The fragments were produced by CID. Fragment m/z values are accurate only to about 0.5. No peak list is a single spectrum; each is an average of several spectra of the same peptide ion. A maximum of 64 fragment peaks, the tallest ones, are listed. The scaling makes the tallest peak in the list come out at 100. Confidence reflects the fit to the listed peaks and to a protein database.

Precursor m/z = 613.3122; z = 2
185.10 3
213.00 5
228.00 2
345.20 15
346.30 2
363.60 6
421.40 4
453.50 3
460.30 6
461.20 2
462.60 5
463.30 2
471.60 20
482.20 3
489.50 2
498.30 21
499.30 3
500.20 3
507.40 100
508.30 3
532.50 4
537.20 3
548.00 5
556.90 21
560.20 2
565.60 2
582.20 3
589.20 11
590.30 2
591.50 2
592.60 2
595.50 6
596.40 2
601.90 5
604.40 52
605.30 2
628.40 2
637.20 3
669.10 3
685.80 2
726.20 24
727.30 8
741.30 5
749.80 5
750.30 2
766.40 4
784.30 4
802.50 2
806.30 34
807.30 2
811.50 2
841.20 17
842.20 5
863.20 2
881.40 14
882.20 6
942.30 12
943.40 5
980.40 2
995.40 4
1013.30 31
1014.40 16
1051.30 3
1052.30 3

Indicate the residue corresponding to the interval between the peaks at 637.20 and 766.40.
Peak-to-peak difference 129.20; matches glutamate (E), residue mass 129.04.

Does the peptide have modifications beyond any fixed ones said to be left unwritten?
No reportable modification.

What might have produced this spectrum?
1. IVATDHEDVAR (99%)

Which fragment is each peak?
  185.10 a2
  213.00 b2
  228.00 y2-H2O
  345.20 y3
  363.60 y6++
  460.30 y4
  461.20 y4 isotope
  471.60 y8++
  482.20 b5-H2O
  498.30 y9-H2O++
  507.40 y9++
  556.90 y10++
  589.20 y5
  590.30 y5 isotope
  604.40 prec-H2O++
  637.20 b6
  726.20 y6
  727.30 y6 isotope
  766.40 b7
  841.20 y7
  842.20 y7 isotope
  863.20 b8-H2O
  881.40 b8
  942.30 y8
  943.40 y8 isotope
  980.40 b9
  995.40 y9-H2O
  1013.30 y9
  1014.40 y9 isotope
  1051.30 b10
  1052.30 b10 isotope

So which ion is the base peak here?
m/z 507.40, ion y9++, the last 9 residues (ATDHEDVAR), charge 2+.

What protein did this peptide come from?
3-deoxy-manno-octulosonate cytidylyltransferase (kdsB, P04951), residues 46 to 56.